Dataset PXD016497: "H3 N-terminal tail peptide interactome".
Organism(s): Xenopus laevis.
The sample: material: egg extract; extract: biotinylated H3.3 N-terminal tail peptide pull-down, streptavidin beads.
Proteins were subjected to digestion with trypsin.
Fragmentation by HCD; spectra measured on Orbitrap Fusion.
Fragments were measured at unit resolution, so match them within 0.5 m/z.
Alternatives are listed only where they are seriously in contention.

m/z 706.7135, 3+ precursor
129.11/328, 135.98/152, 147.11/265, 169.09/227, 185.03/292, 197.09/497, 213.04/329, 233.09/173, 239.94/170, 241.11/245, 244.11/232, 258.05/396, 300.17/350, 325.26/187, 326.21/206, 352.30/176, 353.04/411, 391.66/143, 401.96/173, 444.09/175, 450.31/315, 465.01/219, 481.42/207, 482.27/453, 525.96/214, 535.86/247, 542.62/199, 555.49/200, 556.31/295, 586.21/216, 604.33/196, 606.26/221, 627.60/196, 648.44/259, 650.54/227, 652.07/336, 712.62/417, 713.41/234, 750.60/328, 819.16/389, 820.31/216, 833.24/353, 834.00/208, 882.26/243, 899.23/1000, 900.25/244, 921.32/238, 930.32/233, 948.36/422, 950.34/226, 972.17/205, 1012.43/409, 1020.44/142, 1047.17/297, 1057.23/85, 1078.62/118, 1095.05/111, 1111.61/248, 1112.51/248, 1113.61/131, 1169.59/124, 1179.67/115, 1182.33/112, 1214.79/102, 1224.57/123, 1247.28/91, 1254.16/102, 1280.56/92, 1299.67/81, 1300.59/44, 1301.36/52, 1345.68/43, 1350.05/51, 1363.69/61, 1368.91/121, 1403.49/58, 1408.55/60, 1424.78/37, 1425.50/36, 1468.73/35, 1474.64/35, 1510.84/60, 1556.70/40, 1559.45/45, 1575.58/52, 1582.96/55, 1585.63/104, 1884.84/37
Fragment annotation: 147.11: y1, 401.96: y6++, 899.23: y7, 450.31: y7++, 1012.43: y8, 1111.61: y9, 556.31: y9++, 1224.57: y10, 648.44: y11++, 1424.78: y12, 712.62: y12++, 819.16: y14++, 353.04: b3, 482.27: b4, 129.11: y1-H2O, 197.09: a2, 325.26: a3, 900.25: y7 isotope
Suggested sequence: (-17.03)-QIQELVEAIVLPM(+15.99)NHKEK - 0.99
Calculated mass: 2117.1191 Da
Error: -0.2 ppm
Neutral mass: 2117.119 Da
Residues whose order the peaks leave open: Q1-Q3, L5-V6, M13-E17